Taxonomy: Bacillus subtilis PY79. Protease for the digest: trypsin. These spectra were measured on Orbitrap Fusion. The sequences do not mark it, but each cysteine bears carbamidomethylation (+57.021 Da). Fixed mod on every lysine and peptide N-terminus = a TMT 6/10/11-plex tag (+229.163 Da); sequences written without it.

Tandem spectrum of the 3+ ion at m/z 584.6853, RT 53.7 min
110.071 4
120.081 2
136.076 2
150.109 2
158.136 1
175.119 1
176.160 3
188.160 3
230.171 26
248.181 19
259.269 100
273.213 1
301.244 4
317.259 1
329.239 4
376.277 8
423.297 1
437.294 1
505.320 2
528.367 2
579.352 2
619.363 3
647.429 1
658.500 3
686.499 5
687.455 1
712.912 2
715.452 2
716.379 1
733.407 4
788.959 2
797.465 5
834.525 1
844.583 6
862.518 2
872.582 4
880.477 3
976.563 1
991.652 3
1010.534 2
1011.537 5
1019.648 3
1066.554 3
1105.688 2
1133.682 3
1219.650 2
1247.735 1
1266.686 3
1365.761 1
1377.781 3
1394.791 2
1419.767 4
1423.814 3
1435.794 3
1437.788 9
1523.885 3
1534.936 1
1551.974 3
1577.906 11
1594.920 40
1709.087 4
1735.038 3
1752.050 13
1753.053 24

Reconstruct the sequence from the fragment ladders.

With a charge of 3+, the precursor at m/z 584.6853 amounts to 1751.034 Da as a neutral molecule.

The y-ion series, read from the C-terminus, with a start of 19.018 (water plus a proton):
y1 376.277: +357.259 = K(+229.16)
y2 505.320: +129.043 = E
y3 619.363: +114.043 = N
y4 733.407: +114.044 = N
y5 880.477: +147.070 = F
y6 1066.554: +186.077 = W
y7 1423.814: +357.260 = K(+229.16)
Remaining mass between the last y ion and MH+: 328.23 = V with the terminal +229.16

The b ions, taken from the N-terminus, build up from a proton (1.007):
b1 329.239: +328.232 = V with the terminal +229.16
b2 686.499: +357.260 = K(+229.16)
b3 872.582: +186.083 = W
b4 1019.648: +147.066 = F
b5 1133.682: +114.034 = N
b6 1247.735: +114.053 = N
Remainder from the last b ion to MH+ minus water: 486.30 = perhaps E + K(+229.16) (order unknown)

Matched to VKWFNNEK, 1751.034 Da calc.

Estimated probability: 99%
Peak annotations:
120.081,Imm-F
230.171,intact tag
301.244,a1
329.239,b1
376.277,y1
505.320,y2
619.363,y3
658.500,a2
686.499,b2
716.379,y4-NH3
733.407,y4
844.583,a3
872.582,b3
880.477,y5
991.652,a4
1019.648,b4
1066.554,y6
1105.688,a5
1133.682,b5
1247.735,b6
1423.814,y7
1752.050,p
1753.053,p iso1